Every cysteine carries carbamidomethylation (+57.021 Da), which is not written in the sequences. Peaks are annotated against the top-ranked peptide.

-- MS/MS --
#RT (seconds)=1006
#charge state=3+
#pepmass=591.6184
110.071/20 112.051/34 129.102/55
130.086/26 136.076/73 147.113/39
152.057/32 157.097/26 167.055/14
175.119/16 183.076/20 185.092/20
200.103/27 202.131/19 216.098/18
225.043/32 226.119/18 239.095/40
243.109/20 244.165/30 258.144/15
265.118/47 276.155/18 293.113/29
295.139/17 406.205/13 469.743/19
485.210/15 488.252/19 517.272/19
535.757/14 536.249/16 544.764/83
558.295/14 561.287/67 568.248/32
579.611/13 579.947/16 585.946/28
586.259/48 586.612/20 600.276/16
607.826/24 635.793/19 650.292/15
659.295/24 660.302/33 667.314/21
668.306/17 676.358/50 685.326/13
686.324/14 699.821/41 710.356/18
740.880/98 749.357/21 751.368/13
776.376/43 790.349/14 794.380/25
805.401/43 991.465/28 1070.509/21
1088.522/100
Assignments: {"y1+ +K": 147.11, "y5+": 561.29, "y7+ +SQ": 776.38, "y9+ +SQ": 991.47, "y10+ +P": 1088.52, "y10++": 544.76, "b2+ +NQ": 243.11, "b4+ +QN": 485.21, "b5+ +T": 586.26, "b6+ +V": 685.33, "y1-H2O+": 129.10, "y1-NH3+": 130.09, "y10-H2O+": 1070.51, "y10-H2O++": 535.76, "y10-NH3++": 536.25, "b5-H2O+": 568.25, "b6-H2O+": 667.31, "b6-NH3+": 668.31, "precursor-NH3+++": 585.95}
Top candidate: NQQNTVPSQSQPTTDK (prob. 99%)
Formula: C71H117N23O30
Calculated mass: 1771.8337 Da
Precursor mass error: -0.2 ppm
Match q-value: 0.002
Protein match: Ankyrin repeat and LEM domain-containing protein 2 (Ankle2, Q6P1H6)
Protein's organism: Mus musculus
Neutral mass: 1771.833 Da
Order not fixed by the main ion series: N1-Q2, Q3-N4, S8-Q9, S10-Q11, P12-D15

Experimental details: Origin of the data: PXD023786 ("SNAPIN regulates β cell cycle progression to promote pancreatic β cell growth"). Sample source (organism): Mus musculus. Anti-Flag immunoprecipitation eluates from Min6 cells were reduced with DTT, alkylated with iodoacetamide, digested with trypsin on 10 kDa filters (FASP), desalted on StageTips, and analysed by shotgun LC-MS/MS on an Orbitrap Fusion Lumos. Recorded for this sample: strain: Min6; material: pancreatic beta cell line cells; treatment: anti-Flag pull-down; extract: Flag immunoprecipitation eluate. The protease used was trypsin. Fragmentation: HCD; instrument: Orbitrap Fusion Lumos.